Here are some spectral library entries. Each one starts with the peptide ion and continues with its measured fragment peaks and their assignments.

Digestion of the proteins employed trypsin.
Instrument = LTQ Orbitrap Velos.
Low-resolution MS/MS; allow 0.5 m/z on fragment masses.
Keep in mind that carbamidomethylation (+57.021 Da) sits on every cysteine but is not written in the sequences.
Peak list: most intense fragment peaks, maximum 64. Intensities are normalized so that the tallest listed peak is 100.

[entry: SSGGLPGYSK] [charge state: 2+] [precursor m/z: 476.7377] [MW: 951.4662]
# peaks
- (175.0,12) = b2
- (203.1,6)
- (204.1,4)
- (231.1,11)
- (234.1,5) = y2
- (246.2,3)
- (345.3,7)
- (346.1,4)
- (359.2,5)
- (360.3,4)
- (366.2,7)
- (373.3,4)
- (374.3,8)
- (384.1,14) = b5-H2O
- (390.4,4)
- (391.3,4)
- (401.4,4)
- (402.2,38) = b5
- (403.3,7) = b5 13C
- (416.3,4)
- (418.4,4)
- (419.5,4)
- (423.4,5)
- (431.3,7)
- (432.3,31)
- (433.3,11)
- (438.4,3)
- (439.4,3)
- (441.5,28)
- (444.5,4)
- (445.4,5)
- (446.4,6)
- (447.4,5)
- (449.4,4)
- (450.4,6)
- (452.5,4)
- (453.5,3)
- (454.4,8)
- (456.3,3)
- (457.4,10)
- (458.4,30)
- (459.3,25)
- (460.4,7)
- (461.4,4)
- (464.5,3)
- (466.9,51)
- (467.9,100) = precursor-H2O++
- (468.7,5)
- (469.8,4)
- (536.3,4)
- (551.3,82) = y5
- (552.3,20) = y5 13C
- (605.3,4)
- (644.4,5)
- (664.4,6) = y6
- (688.3,4)
- (719.4,7) = b8
- (720.3,36)
- (721.3,21) = y7
- (722.4,8) = y7 13C
- (750.3,5)
- (778.4,45) = y8
- (779.4,17) = y8 13C
- (806.3,4) = b9
Probability correct: 0.99